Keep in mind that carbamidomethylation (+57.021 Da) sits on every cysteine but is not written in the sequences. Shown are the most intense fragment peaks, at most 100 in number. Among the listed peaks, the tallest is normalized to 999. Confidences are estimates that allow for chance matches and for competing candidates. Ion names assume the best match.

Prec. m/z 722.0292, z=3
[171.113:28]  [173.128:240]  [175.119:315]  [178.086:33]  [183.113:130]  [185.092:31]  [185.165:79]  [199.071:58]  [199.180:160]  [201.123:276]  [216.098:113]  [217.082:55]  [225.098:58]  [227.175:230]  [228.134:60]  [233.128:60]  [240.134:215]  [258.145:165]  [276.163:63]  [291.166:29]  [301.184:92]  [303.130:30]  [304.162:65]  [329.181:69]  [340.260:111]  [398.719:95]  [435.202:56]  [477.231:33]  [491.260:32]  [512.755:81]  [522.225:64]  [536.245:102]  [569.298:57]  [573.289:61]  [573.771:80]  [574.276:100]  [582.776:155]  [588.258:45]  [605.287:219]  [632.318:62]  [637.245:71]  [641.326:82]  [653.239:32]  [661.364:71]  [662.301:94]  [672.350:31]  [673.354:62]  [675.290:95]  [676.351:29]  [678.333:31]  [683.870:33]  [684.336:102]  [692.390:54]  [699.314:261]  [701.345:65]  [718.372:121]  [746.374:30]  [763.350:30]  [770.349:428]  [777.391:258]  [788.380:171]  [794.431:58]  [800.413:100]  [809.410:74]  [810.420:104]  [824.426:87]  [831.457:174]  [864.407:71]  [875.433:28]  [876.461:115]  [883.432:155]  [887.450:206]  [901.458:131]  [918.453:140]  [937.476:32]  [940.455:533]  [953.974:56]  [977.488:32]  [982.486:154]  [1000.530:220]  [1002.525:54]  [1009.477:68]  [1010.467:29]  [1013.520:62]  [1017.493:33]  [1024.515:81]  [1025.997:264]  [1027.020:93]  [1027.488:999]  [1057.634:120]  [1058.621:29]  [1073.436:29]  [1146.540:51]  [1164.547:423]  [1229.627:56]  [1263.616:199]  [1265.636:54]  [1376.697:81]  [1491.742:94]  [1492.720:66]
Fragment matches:
| m/z | ion |
|---|---|
| 175.12 | y1+ +R |
| 304.16 | y2+ +E |
| 435.20 | y3+ +M |
| 536.25 | y4+ +T |
| 699.31 | y5+ +Y |
| 770.35 | y6+ +A |
| 883.43 | y7+ +L |
| 940.46 | y8+ +G |
| 1027.49 | y9+ +S |
| 1164.55 | y10+ +H |
| 582.78 | y10++ |
| 1263.62 | y11+ +V |
| 632.32 | y11++ |
| 1376.70 | y12+ +I |
| 746.37 | y13++ +D |
| 810.42 | y14++ +K |
| 918.45 | y16++ +SE |
| 953.97 | y17++ +A |
| 982.49 | y18++ +G |
| 1026.00 | y19++ +S |
| 684.34 | y19+++ |
| 201.12 | b2+ +IS |
| 258.15 | b3+ +G |
| 329.18 | b4+ +A |
| 673.35 | b7+ +SEK |
| 788.38 | b8+ +D |
| 901.46 | b9+ +I |
| 1000.53 | b10+ +V |
| 569.30 | b11++ +H |
| 641.33 | b13++ +SG |
| 1009.48 | y9-H2O+ |
| 1010.47 | y9-NH3+ |
| 1146.54 | y10-H2O+ |
| 573.77 | y10-H2O++ |
| 1017.49 | y19-NH3++ |
| 183.11 | b2-H2O+ |
| 240.13 | b3-H2O+ |
| 173.13 | a2+ |
| 301.18 | a4+ |
| 171.11 | internal GL |
| 199.07 | internal SE-H2O |
| 216.10 | internal SGA |
| 217.08 | internal SE |
| 225.10 | internal HS |
| 303.13 | internal SGAS |
| 574.28 | y10-H2O++ isotope |
Candidates, best first:
* ISGASEKDIVHSGLAYTMER: firm
Modifications: none
Explained intensity: 63%
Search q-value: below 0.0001
Source protein: Glutamate dehydrogenase 1, mitochondrial (Glud1, P26443)
Position in protein: 497-516
Organism: Mus musculus
Precursor neutral mass: 2163.066 Da

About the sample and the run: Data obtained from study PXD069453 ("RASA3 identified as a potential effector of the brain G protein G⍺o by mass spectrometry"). The sample is from Mus musculus. Recorded for this sample: material: whole brain lysate immunoprecipitate; treatment: anti-Gαo IP, GTPγS; dose: 100 µM nucleotide; extract: gel plug in-gel tryptic digest. Digested with trypsin. Acquisition was done on Q Exactive Plus.